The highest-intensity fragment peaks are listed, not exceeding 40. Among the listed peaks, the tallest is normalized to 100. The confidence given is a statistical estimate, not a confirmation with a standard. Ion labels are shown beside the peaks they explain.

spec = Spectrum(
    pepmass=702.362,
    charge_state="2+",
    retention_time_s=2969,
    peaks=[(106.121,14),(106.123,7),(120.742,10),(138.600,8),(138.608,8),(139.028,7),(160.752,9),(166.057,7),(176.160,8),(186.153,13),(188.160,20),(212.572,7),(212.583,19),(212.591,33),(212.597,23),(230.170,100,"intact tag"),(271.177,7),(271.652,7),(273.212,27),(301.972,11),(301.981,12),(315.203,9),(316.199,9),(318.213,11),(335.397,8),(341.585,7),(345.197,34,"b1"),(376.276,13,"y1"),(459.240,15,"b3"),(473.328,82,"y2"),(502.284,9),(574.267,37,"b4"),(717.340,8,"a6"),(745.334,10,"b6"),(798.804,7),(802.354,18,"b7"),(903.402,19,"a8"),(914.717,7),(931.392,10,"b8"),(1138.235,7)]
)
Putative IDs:
#1 [+229.1629]-DGGDGNGEPK[+229.1629]: almost certain
Mods: a TMT 6/10/11-plex tag on the N-terminus and a TMT 6/10/11-plex tag on K10 | Formula: C52[13C]8H96N14[15N]2O22 | Monoisotopic mass: 1402.7094 Da | Explained intensity: 51% | Cleavages seen: 7 of 9 | Protein's organism: Drosophila melanogaster | Observed mass: 1402.709 Da

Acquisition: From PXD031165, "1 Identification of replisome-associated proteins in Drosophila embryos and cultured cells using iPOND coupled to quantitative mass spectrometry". The sample was sourced from Drosophila melanogaster. EdU pulse (about 10 min) or thymidine chase (30 min), formaldehyde fixation, click biotinylation, streptavidin capture; trypsin digestion, TMT10plex labelling, MudPIT LC-MS/MS on Exploris 480 (embryos) or Q Exactive HF (S2 cells), Proteome Discoverer search results. Conditions of this sample: material: whole embryos; time: 3-5 h after egg laying (post-MZT); extract: iPOND streptavidin pull-down of EdU-labelled nascent chromatin; multiplexed conditions: EdU pulse and thymidine chase replicates. Proteolytic enzyme: trypsin. Ions fragmented via HCD.